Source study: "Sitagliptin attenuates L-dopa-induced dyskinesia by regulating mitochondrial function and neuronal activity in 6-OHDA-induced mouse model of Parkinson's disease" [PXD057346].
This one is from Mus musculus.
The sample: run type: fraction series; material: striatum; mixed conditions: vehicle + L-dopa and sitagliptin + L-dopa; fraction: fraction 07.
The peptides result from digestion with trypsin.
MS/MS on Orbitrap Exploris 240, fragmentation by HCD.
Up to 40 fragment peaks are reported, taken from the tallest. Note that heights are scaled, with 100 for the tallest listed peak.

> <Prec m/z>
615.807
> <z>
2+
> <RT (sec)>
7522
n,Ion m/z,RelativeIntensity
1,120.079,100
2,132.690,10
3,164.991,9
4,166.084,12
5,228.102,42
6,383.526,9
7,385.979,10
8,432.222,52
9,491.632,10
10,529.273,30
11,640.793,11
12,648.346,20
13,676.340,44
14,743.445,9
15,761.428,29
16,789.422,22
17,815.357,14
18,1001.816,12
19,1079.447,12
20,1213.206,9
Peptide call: [TMT6plex]-SDPFLEFF (secure, 99%)
Modifications: a TMT 6/10/11-plex tag on the N-terminus
Chemical formula: C58[13C]4H84N9[15N]O16
Matched intensity: 66%
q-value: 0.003
Protein: Copine-1 (Cpne1, Q8C166)
Protein positions: 157-164
Protein's organism: Mus musculus
Cleavage: one end was not made by the enzyme
Residues whose order the peaks leave open: S1-D2, E6-F7
Assigned peaks: 120.079 Imm-F | 432.222 b2 | 676.340 b4 | 529.273 b3 | 761.428 a5 | 789.422 b5 | 648.346 a4 | 166.084 y1